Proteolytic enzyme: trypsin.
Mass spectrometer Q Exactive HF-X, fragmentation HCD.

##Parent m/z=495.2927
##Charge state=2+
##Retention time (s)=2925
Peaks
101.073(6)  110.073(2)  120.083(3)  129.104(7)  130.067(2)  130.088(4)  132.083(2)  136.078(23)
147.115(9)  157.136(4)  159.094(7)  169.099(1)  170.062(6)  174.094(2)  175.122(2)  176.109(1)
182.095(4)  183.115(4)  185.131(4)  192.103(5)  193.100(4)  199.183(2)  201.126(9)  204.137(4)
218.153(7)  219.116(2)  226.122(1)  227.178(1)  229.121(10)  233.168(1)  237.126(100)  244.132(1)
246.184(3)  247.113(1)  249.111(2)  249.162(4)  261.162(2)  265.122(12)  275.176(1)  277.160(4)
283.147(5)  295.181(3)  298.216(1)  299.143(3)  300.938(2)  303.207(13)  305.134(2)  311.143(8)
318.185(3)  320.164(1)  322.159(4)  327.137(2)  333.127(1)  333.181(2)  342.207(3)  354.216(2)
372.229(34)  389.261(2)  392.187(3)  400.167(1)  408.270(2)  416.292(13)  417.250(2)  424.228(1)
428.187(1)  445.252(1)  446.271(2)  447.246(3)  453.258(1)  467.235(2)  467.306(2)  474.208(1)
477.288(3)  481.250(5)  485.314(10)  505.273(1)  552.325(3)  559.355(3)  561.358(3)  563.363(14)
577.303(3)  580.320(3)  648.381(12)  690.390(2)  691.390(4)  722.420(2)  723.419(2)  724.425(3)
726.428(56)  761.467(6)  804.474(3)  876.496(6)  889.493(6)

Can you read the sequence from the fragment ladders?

The neutral mass calculated from the precursor m/z 495.2927 and charge 2+ is 988.571 Da.

y series, C-terminal residue first, counted from water plus a proton (19.018):
y1 147.115: +128.097 = K
y2 204.137: +57.022 = G
y3 275.176: +71.039 = A
y4 372.229: +97.053 = P
y5 485.314: +113.085 = L/I
y6 648.381: +163.067 = Y
y7 761.467: +113.086 = L/I
y8 876.496: +115.029 = D
What is left from the last y ion to MH+: 113.08 = L/I

From the N-terminus, the b series, with one proton (1.007) as its origin:
b2 229.121: +228.114 = a gap that fits D + L/I, or E + V (order open)
b3 342.207: +113.086 = L/I
b4 505.273: +163.066 = Y

The matching peptide is LDIYLPAGK; 988.559 Da is its calculated mass. Telling L from I takes more than these masses.

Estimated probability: 0.99
Labelled peaks: 129.10 = y1-H2O, 130.09 = y1-NH3, 136.08 = Imm-Y, 147.12 = y1, 201.13 = a2, 204.14 = y2, 226.12 = internal PAG, 229.12 = b2, 275.18 = y3, 342.21 = b3, 354.22 = y4-H2O, 372.23 = y4, 392.19 = internal DIY, 445.25 = internal YLPA, 485.31 = y5, 505.27 = b4, 648.38 = y6, 761.47 = y7, 876.50 = y8
Probable second peptide in the scan: TYYFIGVK (2+), giving 246.18 = y2, 265.12 = b2, 303.21 = y3, 416.29 = y4, 428.19 = b3, 563.36 = y5, 726.43 = y6, 889.49 = y7